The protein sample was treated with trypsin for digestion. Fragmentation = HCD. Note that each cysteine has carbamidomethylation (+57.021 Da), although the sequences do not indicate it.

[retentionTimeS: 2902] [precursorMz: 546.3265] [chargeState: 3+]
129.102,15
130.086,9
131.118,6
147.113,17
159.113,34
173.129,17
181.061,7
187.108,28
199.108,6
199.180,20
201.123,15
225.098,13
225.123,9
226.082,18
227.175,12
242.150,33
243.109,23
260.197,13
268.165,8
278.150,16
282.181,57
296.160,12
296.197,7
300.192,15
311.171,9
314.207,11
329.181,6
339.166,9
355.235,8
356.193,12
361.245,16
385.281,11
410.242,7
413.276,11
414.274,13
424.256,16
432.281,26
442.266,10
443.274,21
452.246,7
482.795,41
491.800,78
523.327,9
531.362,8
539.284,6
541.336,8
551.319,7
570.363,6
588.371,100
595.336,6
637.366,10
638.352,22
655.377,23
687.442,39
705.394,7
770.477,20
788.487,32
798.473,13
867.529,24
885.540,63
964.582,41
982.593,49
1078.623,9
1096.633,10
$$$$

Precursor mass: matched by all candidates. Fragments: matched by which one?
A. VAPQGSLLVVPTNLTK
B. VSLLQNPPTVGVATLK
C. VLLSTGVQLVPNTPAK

Option B: VSLLQNPPTVGVATLK. Matched b and y ions by option: 4 for A, 17 for B and 3 for C.

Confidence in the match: 0.99
What each peak is:
m/z 129.10: y(1)-H2O
m/z 130.09: y(1)-NH3
m/z 147.11: y(1)
m/z 159.11: a(2)
m/z 173.13: int. SL-CO
m/z 187.11: b(2)
m/z 199.11: int. PT
m/z 199.18: int. LL-CO
m/z 201.12: int. SL
m/z 227.18: int. LL
m/z 242.15: int. LQ
m/z 243.11: int. QN
m/z 260.20: y(2)
m/z 278.15: int. PPT-H2O
m/z 282.18: b(3)-H2O
m/z 296.16: int. PPT
m/z 296.20: int. SLL-H2O
m/z 300.19: b(3)
m/z 314.21: int. SLL
m/z 329.18: int. GVAT
m/z 355.24: int. LLQ
m/z 356.19: int. LQN
m/z 361.25: y(3)
m/z 385.28: a(4)
m/z 413.28: b(4)
m/z 414.27: y(4)-H2O
m/z 432.28: y(4)
m/z 442.27: int. SLLQ
m/z 443.27: y(9)++
m/z 482.80: y(10)-H2O++
m/z 491.80: y(10)++
m/z 523.33: b(5)-H2O
m/z 541.34: b(5)
m/z 551.32: int. PPTVGV
m/z 570.36: y(6)-H2O
m/z 588.37: y(6)
m/z 637.37: b(6)-H2O
m/z 638.35: b(6)-NH3
m/z 655.38: b(6)
m/z 687.44: y(7)
m/z 770.48: y(8)-H2O
m/z 788.49: y(8)
m/z 867.53: y(9)-H2O
m/z 885.54: y(9)
m/z 964.58: y(10)-H2O
m/z 982.59: y(10)
m/z 1078.62: y(11)-H2O
m/z 1096.63: y(11)